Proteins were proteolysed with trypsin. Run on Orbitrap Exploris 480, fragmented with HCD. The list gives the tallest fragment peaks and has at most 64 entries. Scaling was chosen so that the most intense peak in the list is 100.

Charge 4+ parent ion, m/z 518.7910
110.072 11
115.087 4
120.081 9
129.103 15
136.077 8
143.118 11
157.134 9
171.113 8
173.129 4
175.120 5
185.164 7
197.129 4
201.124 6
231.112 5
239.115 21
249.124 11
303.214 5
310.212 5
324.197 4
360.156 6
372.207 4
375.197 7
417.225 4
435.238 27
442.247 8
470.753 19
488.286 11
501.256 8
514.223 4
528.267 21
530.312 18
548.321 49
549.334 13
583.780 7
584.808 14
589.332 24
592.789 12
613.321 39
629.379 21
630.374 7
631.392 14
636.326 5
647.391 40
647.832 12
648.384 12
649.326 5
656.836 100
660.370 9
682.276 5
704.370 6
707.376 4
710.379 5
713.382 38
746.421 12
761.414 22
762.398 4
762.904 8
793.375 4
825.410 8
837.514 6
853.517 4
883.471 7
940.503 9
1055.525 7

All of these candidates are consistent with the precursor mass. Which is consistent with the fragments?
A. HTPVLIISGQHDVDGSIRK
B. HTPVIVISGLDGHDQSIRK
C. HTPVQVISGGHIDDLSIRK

Selected: B, HTPVIVISGLDGHDQSIRK.

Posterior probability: 99%
Matched peaks: 303.214 (y2) | 631.392 (y5) | 746.421 (y6) | 883.471 (y7) | 442.247 (y7 2+) | 940.503 (y8) | 470.753 (y8 2+) | 1055.525 (y9) | 528.267 (y9 2+) | 584.808 (y10 2+) | 613.321 (y11 2+) | 656.836 (y12 2+) | 713.382 (y13 2+) | 762.904 (y14 2+) | 239.115 (b2) | 435.238 (b4) | 548.321 (b5) | 647.391 (b6) | 324.197 (b6 2+) | 129.103 (y1-H2O) | 647.832 (y12-H2O 2+) | 704.370 (y13-H2O 2+) | 417.225 (b4-H2O) | 530.312 (b5-H2O) | 629.379 (b6-H2O) | 143.118 (int. GL-CO) | 171.113 (int. GL) | 173.129 (int. IS-CO) | 197.129 (int. PV) | 201.124 (int. IS) | 310.212 (int. PVI) | 110.072 (immonium H)